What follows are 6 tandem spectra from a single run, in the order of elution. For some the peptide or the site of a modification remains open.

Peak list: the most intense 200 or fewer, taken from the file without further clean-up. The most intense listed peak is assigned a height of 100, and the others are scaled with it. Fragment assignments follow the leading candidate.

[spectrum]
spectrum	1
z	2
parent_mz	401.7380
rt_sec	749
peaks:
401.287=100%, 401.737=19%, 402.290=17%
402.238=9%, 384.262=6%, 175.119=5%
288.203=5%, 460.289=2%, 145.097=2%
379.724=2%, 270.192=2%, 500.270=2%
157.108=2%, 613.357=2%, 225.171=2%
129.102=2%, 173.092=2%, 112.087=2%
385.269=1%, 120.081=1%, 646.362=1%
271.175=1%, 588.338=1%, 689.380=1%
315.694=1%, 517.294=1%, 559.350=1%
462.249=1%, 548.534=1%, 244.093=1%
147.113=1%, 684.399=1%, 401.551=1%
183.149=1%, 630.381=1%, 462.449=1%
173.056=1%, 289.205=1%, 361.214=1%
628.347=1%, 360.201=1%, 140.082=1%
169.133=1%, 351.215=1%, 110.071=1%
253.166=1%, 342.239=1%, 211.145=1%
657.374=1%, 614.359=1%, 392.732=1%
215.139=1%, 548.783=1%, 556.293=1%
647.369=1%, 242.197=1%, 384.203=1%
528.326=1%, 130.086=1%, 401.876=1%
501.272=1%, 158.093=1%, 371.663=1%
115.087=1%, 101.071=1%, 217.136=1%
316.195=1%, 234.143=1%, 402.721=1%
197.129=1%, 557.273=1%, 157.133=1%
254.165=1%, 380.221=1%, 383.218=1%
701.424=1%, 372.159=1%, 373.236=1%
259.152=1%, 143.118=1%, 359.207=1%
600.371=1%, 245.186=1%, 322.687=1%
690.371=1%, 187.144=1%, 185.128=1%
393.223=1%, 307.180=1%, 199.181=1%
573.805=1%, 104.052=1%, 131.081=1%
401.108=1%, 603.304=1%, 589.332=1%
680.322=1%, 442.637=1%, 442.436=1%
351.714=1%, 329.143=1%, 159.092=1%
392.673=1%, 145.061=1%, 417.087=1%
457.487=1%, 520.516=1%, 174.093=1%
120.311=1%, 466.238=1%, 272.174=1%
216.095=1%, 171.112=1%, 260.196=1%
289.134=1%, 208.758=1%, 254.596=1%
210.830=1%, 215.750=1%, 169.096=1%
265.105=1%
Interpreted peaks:
101.07 → immonium Q
129.10 → y1-H2O+
130.09 → y1-NH3+
147.11 → y1+
187.14 → a2+
197.13 → b2-H2O+
215.14 → b2+
259.15 → y4++
260.20 → y2+
392.73 → prec-H2O++
393.22 → prec-NH3++
401.74 → prec++
402.24 → prec++ iso1
500.27 → y4-NH3+
501.27 → y4-NH3+ iso1
517.29 → y4+
588.34 → y5+
689.38 → y6+
Candidate peptides:
- LTAQELK | favoured

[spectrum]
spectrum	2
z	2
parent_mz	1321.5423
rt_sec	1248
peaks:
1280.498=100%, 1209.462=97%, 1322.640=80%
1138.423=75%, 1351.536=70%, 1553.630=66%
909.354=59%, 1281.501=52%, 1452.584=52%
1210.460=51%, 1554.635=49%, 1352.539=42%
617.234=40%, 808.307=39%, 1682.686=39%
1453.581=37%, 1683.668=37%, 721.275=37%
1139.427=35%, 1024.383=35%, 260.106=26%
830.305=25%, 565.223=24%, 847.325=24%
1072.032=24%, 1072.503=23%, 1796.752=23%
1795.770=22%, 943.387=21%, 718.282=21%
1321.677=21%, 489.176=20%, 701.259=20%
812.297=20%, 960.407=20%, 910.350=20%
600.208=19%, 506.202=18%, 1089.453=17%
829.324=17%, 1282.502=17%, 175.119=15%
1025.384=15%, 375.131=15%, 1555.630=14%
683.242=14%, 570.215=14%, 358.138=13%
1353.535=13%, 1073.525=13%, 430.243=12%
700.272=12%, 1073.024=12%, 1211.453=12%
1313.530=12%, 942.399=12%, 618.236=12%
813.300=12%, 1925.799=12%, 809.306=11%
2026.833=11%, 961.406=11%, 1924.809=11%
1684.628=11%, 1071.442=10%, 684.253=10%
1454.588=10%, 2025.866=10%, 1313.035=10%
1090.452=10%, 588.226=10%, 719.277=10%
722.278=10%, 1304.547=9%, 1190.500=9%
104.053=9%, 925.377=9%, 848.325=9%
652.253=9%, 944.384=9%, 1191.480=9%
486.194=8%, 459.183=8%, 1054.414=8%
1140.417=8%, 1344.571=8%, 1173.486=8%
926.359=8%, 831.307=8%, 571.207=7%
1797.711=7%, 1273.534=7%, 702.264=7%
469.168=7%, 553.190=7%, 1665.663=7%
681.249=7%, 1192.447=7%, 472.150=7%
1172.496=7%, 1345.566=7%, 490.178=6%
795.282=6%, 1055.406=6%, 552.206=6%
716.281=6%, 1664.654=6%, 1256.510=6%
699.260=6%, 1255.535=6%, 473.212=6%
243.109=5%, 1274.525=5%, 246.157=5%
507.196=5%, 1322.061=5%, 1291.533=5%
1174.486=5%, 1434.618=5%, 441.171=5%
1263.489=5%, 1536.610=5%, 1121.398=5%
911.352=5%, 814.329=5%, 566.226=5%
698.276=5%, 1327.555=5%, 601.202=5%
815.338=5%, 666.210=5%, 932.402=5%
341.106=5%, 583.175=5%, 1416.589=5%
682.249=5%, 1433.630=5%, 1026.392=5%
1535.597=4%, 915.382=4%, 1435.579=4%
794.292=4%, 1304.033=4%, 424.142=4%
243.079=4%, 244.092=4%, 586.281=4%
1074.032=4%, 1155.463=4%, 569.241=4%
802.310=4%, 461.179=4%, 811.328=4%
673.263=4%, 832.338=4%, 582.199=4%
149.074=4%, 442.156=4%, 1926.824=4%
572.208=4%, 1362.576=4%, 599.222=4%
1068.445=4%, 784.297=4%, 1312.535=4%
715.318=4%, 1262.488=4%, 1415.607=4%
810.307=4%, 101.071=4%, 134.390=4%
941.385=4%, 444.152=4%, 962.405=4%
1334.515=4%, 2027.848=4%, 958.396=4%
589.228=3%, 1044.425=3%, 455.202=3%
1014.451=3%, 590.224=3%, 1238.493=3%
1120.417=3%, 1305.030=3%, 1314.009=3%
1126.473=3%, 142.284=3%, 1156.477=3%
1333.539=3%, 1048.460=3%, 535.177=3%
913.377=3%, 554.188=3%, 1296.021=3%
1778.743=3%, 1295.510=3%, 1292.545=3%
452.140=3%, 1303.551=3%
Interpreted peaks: -
Candidate peptides: none found

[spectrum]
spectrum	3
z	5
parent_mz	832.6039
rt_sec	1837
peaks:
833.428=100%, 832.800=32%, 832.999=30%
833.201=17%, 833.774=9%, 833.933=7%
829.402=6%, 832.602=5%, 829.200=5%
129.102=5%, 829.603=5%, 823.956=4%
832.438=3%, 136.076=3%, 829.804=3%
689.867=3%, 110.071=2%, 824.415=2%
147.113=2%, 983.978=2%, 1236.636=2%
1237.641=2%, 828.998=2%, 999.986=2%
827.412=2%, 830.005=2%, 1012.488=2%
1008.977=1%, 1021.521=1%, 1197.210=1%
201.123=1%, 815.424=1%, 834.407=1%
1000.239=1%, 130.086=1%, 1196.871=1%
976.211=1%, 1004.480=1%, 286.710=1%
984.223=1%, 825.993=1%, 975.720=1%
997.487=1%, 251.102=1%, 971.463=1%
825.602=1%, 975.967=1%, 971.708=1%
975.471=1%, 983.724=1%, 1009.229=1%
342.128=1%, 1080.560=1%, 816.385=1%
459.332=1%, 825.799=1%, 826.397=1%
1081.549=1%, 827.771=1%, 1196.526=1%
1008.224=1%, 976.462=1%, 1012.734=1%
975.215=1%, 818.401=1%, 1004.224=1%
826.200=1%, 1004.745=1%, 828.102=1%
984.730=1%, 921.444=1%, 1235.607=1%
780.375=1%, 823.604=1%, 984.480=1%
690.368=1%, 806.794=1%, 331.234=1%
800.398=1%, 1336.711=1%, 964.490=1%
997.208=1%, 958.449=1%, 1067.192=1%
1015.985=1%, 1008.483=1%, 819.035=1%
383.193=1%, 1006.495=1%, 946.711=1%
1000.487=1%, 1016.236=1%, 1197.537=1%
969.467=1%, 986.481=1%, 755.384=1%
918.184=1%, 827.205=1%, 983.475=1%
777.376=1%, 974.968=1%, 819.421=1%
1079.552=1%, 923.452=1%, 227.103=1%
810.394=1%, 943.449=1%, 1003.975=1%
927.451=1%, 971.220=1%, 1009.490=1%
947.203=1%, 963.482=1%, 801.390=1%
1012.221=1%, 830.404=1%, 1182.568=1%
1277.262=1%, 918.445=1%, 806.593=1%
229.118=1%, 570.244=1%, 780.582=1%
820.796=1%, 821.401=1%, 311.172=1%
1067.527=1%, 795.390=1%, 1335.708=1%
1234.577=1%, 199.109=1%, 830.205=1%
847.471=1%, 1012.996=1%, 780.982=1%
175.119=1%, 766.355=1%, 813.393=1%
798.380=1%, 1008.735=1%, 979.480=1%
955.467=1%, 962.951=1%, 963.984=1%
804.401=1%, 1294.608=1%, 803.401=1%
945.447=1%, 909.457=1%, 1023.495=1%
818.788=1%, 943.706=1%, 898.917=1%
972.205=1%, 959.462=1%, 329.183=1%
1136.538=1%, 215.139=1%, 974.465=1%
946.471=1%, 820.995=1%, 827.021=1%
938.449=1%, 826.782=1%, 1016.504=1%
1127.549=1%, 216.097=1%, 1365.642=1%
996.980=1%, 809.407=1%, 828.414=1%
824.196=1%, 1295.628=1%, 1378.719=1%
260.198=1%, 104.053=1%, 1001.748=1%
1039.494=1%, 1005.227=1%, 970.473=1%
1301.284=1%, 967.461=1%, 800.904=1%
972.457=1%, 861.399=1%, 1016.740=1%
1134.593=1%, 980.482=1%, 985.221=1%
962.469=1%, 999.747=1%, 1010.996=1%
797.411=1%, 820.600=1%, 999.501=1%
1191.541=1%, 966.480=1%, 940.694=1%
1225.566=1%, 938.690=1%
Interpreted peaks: -
Candidate peptides: unidentified

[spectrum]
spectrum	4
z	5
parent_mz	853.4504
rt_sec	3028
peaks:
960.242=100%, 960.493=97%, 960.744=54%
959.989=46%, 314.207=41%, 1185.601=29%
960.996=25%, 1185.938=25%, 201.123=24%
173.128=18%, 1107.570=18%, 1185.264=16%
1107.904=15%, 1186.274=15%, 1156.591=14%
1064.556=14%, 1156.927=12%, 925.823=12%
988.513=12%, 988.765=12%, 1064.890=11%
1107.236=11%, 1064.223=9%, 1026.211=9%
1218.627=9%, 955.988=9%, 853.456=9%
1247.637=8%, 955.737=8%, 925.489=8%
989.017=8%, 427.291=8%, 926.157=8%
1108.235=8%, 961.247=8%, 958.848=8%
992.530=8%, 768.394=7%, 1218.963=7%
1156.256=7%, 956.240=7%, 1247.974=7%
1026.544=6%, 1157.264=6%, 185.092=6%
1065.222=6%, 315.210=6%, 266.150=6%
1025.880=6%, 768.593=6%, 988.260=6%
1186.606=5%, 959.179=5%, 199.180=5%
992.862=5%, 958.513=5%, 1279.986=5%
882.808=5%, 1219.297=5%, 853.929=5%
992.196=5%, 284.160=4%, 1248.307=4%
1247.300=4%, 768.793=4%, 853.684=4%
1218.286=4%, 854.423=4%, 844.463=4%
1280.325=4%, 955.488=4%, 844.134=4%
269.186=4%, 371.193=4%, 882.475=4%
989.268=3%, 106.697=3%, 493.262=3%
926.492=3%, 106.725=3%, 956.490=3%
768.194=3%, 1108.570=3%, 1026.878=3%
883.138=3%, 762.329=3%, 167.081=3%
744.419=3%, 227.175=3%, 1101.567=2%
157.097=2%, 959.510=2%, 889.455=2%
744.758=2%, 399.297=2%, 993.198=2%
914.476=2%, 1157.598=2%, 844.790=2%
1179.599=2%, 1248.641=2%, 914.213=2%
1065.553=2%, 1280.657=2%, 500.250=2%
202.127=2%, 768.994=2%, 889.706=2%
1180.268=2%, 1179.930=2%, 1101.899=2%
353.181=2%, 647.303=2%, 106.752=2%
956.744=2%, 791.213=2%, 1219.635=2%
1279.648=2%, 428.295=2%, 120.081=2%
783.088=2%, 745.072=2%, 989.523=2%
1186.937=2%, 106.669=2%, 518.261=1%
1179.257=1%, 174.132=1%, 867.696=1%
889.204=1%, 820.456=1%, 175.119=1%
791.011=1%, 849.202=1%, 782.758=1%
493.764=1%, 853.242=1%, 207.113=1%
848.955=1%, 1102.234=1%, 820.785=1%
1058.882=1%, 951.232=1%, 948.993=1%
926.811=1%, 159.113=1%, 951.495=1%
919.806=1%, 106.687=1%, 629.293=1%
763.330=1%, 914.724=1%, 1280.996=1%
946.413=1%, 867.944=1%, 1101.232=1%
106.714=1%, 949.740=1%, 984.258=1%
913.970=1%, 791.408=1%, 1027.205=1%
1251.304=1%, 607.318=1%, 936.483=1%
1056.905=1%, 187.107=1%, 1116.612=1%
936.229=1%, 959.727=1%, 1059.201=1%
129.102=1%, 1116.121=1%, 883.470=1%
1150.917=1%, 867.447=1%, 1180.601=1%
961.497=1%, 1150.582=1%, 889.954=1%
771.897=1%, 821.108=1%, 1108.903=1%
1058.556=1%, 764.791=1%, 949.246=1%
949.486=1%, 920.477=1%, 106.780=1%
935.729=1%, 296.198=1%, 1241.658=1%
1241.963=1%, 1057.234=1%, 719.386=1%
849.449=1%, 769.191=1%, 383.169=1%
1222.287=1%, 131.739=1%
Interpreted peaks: -
Candidate peptides: no confident match

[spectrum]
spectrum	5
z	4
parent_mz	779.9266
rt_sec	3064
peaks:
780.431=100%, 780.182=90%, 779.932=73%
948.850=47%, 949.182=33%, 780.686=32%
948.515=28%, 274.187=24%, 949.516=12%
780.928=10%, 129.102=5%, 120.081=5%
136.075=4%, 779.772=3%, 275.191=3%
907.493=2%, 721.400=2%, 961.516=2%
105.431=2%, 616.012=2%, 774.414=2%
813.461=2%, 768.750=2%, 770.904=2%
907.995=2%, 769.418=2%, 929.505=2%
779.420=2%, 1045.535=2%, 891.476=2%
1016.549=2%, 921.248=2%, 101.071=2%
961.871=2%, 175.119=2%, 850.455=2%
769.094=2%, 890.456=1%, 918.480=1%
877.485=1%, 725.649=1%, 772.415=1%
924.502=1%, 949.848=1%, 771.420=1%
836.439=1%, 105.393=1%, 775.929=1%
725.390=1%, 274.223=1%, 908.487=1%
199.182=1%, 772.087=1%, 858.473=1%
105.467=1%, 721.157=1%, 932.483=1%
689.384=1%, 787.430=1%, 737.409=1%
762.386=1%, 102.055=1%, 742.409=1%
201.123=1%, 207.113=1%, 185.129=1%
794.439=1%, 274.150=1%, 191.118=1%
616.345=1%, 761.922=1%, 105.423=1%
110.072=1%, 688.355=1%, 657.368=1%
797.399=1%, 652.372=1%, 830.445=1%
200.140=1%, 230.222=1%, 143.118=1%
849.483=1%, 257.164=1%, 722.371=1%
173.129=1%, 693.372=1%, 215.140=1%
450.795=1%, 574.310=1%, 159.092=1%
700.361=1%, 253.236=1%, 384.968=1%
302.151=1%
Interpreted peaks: -
Candidate peptides: no reliable match

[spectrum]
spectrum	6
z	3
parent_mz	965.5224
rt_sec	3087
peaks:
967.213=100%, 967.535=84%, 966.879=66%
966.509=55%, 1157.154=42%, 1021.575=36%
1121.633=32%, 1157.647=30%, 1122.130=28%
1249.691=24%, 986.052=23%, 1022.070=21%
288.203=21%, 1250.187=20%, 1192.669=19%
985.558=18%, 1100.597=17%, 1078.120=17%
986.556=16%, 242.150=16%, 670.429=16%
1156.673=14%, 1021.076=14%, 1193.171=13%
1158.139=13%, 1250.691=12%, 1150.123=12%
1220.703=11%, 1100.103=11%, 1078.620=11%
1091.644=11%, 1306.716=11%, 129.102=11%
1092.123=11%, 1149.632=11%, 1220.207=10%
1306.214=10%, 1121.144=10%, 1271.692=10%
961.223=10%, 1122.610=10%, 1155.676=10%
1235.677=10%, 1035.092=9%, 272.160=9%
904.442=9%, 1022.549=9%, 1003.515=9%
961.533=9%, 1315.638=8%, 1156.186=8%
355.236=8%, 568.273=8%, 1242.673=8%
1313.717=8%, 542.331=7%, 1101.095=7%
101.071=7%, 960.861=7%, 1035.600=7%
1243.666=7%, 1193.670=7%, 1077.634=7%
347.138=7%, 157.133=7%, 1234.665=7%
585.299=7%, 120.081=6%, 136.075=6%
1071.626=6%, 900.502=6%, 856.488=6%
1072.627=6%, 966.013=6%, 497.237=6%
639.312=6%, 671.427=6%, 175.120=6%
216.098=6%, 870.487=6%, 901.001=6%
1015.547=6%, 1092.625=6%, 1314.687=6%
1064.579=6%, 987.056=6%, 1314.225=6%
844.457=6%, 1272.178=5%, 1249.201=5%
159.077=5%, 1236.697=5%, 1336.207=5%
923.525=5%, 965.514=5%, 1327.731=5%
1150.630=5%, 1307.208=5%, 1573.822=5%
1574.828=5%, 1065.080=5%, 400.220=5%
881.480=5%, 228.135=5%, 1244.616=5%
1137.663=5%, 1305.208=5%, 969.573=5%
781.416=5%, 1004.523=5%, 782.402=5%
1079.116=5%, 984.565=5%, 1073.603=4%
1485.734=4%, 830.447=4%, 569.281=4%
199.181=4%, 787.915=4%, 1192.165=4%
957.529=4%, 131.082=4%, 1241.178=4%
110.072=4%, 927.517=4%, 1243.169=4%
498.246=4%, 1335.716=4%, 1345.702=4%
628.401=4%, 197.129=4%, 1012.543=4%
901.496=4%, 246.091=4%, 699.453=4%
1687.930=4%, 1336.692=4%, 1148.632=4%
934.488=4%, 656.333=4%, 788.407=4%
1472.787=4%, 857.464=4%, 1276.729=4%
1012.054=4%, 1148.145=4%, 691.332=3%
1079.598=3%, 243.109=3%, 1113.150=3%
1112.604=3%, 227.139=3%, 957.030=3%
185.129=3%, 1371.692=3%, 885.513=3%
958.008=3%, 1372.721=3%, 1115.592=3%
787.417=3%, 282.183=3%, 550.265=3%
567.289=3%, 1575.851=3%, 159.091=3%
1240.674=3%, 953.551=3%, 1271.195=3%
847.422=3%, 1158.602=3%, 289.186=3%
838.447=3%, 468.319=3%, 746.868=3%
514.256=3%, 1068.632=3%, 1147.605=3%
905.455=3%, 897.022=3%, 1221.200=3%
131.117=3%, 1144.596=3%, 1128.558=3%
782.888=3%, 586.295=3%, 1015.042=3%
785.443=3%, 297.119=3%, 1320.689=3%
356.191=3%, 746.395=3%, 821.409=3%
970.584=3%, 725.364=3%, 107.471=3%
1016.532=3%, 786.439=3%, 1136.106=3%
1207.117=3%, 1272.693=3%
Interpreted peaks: -
Candidate peptides: none found

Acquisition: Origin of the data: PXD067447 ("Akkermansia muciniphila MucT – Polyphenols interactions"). The material is from Akkermansia muciniphila ATCC BAA-835. Conditions of this sample: strain: MucT (ATCC BAA-835); material: cells; medium: basal medium; treatment: vehicle control; time: 21 h. Proteins were cut into peptides with trypsin. Which instrument and fragmentation? Orbitrap Exploris 480 and HCD.